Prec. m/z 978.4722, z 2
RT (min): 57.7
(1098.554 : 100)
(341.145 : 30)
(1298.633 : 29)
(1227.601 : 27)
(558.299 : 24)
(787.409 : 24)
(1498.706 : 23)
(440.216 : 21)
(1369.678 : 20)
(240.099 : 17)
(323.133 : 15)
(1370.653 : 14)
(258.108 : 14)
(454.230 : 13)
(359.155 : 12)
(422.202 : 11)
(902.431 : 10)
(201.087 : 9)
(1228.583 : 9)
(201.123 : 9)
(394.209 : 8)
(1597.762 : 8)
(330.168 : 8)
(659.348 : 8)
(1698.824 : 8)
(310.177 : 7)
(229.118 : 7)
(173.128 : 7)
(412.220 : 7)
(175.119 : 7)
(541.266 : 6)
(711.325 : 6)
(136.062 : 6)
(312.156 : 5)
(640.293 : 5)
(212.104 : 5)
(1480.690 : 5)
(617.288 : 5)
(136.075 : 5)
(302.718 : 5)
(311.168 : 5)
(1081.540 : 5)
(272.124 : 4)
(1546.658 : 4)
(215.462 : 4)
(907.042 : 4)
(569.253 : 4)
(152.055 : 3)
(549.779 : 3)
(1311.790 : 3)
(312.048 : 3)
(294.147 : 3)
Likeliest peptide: EQTVEAAEPVDQTPTGQR 99%
Monoisotopic mass: 1954.9232 Da; Precursor mass error: +3.4 ppm; Share of listed intensity explained: 77%; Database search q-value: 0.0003; Source protein: Valine--tRNA ligase (glp-4, Q9U1Q4); Position in protein: 55-72
Ion assignments:
173.128: internal TV-CO
175.119: y1
201.087: internal EA
201.123: internal TV
229.118: internal VE
240.099: b2-H2O
258.108: b2
272.124: internal EAA
312.156: internal PVD
330.168: internal TVE
341.145: b3-H2O
359.155: b3
440.216: b4-H2O
541.266: y5-NH3
549.779: y10 2+
558.299: y5
569.253: b5-H2O
640.293: b6-H2O
659.348: y6
711.325: b7-H2O
787.409: y7
902.431: y8
1081.540: y10-NH3
1098.554: y10
1227.601: y11
1298.633: y12
1369.678: y13
1480.690: y14-H2O
1498.706: y14
1597.762: y15
1698.824: y16

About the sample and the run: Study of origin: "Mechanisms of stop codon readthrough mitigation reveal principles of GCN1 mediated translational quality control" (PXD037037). The study covers Caenorhabditis elegans and Homo sapiens. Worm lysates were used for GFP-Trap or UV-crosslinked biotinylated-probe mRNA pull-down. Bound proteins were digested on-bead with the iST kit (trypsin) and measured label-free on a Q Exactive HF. Proteolysis: trypsin. Instrument: Q Exactive HF; fragmentation: HCD.